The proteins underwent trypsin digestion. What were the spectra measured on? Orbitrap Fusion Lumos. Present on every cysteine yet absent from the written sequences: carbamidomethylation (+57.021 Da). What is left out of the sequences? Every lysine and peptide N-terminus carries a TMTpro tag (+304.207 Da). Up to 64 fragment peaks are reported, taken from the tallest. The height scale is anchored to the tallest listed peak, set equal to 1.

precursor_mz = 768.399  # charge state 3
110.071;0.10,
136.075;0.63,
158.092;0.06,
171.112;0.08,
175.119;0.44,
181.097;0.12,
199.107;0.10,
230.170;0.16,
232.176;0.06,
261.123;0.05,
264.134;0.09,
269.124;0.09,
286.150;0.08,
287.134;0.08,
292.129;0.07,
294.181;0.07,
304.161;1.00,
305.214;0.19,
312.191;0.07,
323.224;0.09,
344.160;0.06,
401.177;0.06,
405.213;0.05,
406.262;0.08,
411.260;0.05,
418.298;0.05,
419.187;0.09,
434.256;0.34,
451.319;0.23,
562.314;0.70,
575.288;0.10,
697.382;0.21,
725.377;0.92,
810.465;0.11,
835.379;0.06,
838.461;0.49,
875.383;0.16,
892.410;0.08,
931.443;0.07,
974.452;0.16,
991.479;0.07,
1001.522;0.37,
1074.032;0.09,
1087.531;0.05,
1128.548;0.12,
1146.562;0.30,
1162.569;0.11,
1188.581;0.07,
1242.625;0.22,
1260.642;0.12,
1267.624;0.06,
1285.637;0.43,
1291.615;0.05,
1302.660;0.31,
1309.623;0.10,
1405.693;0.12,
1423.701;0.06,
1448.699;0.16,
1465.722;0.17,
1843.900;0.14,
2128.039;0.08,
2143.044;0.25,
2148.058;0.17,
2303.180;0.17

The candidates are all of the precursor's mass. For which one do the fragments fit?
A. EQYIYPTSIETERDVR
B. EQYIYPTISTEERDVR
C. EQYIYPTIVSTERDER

EQYIYPTIVSTERDER, listed as C. Count of matched b and y ions: 8 for A, 9 for B and 13 for C.

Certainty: 99%
Assignments: 175.119 (y1); 304.161 (y2); 419.187 (y3); 575.288 (y4); 892.410 (y7); 991.479 (y8); 1302.660 (y11); 1465.722 (y12); 434.256 (b1); 562.314 (b2); 725.377 (b3); 838.461 (b4); 1001.522 (b5); 158.092 (y1-NH3); 286.150 (y2-H2O); 287.134 (y2-NH3); 401.177 (y3-H2O); 344.160 (y5-NH3 2+); 875.383 (y7-NH3); 974.452 (y8-NH3); 1087.531 (y9-NH3); 1188.581 (y10-NH3); 1285.637 (y11-NH3); 1448.699 (y12-NH3); 406.262 (a1); 697.382 (a3); 810.465 (a4); 2303.180 (precursor); 171.112 (PT-CO internal); 181.097 (PT-H2O internal); 199.107 (PT internal); 261.123 (YP internal); 264.134 (QY-CO internal); 292.129 (QY internal); 294.181 (PTI-H2O internal); 312.191 (PTI internal); 405.213 (QYI internal); 411.260 (PTIV internal); 136.075 (imm. Y); 305.214 (whole tag)